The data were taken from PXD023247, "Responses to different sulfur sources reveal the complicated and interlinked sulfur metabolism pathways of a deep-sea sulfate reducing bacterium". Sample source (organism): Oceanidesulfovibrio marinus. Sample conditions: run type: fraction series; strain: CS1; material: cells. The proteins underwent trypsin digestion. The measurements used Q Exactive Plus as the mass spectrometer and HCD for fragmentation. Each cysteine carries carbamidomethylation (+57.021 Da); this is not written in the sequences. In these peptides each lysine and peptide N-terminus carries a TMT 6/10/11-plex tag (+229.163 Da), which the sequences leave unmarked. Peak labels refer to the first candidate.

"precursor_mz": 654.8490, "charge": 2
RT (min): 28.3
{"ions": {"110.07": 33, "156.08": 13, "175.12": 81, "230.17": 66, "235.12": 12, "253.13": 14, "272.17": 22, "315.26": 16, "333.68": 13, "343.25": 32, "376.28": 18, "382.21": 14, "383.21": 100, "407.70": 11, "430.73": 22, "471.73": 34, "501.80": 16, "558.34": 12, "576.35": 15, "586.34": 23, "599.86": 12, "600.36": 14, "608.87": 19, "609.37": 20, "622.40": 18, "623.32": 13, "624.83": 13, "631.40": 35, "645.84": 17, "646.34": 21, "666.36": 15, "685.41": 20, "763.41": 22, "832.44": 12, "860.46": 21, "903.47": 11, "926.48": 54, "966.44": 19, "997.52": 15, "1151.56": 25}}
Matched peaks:
mz,ion
110.07,Imm-H
175.12,y1
230.17,intact tag
315.26,a1
343.25,b1
383.21,y3
645.84,precursor-H2O++
646.34,precursor-NH3++
926.48,b6
966.44,y8
997.52,b7
Putative peptide: LFSYADAHR [0.98]
Formula: C57[13C]4H90N15[15N]O16 | Calculated mass: 1307.6825 Da | Precursor error: +0.7 ppm | Explained intensity: 47% | Bond coverage: 4 of 8 | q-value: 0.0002 | Measured neutral mass: 1307.683 Da | Residues whose order the peaks leave open: F2-D6